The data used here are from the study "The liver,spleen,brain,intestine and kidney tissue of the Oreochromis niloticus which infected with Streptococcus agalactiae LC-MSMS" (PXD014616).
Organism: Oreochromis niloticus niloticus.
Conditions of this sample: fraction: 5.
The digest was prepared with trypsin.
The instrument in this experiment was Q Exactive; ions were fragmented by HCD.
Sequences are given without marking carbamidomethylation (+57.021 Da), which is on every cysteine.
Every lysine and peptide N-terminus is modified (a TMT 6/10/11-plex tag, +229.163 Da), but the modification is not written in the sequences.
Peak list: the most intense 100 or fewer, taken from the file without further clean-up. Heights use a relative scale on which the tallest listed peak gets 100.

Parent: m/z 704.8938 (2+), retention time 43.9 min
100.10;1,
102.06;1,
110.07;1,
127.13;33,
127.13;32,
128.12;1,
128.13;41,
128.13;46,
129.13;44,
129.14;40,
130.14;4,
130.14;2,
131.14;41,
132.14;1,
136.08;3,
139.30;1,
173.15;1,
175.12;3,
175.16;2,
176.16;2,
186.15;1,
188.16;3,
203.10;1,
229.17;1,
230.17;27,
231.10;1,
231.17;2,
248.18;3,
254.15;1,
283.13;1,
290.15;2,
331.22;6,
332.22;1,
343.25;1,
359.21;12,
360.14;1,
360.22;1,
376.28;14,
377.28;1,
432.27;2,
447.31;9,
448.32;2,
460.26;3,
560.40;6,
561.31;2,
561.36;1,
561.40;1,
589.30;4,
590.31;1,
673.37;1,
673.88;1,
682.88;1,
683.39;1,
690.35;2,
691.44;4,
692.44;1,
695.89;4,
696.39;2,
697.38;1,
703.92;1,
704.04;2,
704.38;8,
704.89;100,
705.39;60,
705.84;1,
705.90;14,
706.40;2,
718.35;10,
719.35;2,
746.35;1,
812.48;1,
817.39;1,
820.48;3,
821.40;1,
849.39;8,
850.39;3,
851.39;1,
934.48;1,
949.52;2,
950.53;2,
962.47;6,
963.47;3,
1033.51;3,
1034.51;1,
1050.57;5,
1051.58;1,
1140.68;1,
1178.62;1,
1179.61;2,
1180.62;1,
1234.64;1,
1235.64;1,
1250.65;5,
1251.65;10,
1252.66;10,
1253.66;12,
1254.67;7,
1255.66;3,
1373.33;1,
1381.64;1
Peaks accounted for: 704.89 (p++); 705.39 (p++ isotope); 128.13 (tag reporter); 129.13 (tag reporter); 128.13 (tag reporter); 131.14 (tag reporter); 129.14 (tag reporter); 127.13 (tag reporter); 127.13 (tag reporter); 230.17 (intact tag); 705.90 (p++ 2nd isotope); 376.28 (y1); 359.21 (b1); 718.35 (b4); 447.31 (y2); 849.39 (b5); 962.47 (b6); 560.40 (y3); 331.22 (a1); 1050.57 (y7); 691.44 (y4); 130.14 (tag reporter); 589.30 (b3); 695.89 (p-H2O++); 963.47 (b6 isotope); 1033.51 (b7); 460.26 (b2); 820.48 (y5); 850.39 (b5 isotope); 690.35 (a4); 696.39 (p-H2O++ isotope); 719.35 (b4 isotope); 130.14 (tag reporter); 448.32 (y2 isotope); 949.52 (y6); 706.40 (p++ 3rd isotope); 561.31 (a3); 950.53 (y6 isotope); 231.17 (intact tag isotope); 432.27 (a2); 377.28 (y1 isotope); 590.31 (b3 isotope); 821.40 (a5); 692.44 (y4 isotope); 360.14 (internal-TEE); 132.14 (tag reporter isotope); 561.40 (y3 isotope); 1034.51 (b7 isotope); 102.06 (imm(E)); 851.39 (b5 2nd isotope); 1051.58 (y7 isotope); 360.22 (b1 isotope); 128.12 (tag reporter); 231.10 (internal-TE); 934.48 (a6); 203.10 (internal-TE-CO); 332.22 (a1 isotope)
Ranked matches:
1. ETEEMLAK: 0.99
Modified residues: only the fixed ones | Molecular formula: C55[13C]8H107N11[15N]2O20S | Intensity explained: 87% | Bond coverage: 7 of 7 | From protein: Charged multivesicular body protein 4b (chmp4ba, A0A669E8E1) | Taxon: Oreochromis niloticus | Observed mass: 1407.773 Da | Order taken from the database: none